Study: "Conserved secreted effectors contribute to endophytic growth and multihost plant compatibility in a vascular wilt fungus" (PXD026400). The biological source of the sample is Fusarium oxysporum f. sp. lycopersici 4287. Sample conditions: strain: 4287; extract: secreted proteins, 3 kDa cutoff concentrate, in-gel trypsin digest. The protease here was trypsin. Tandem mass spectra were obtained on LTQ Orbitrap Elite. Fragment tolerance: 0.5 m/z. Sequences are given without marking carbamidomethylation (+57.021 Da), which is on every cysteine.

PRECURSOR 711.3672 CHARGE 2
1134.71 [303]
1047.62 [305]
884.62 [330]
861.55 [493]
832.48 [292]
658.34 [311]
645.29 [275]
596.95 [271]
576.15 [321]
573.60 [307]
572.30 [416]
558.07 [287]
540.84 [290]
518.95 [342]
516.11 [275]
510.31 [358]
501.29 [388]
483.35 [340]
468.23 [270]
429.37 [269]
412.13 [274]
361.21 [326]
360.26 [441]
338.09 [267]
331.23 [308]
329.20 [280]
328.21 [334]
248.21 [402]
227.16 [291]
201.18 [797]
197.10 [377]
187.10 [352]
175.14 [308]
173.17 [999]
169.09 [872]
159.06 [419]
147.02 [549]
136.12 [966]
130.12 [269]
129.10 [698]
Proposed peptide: SLSSWTDGQVITK
Match probability: 0.99
Runners-up: none close
Formula: C62H100N16O22 | Precursor error: +0.0 ppm | Intensity explained: 33% | Backbone bonds with an ion: 6 of 12 | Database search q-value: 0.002 | Protein match: Alpha-amylase (FOXG_04689, A0A0J9UPJ5) | Residues: 490-502 | Taxon: Fusarium oxysporum | Order taken from the database: S1-L2, T6-I11
Ions assigned: 129.10 -> y1-H2O | 147.02 -> y1 | 159.06 -> W immonium | 173.17 -> a2 | 201.18 -> b2 | 248.21 -> y2 | 645.29 -> y6 or b6-NH3 | 861.55 -> y8 | 1047.62 -> y9 | 1134.71 -> y10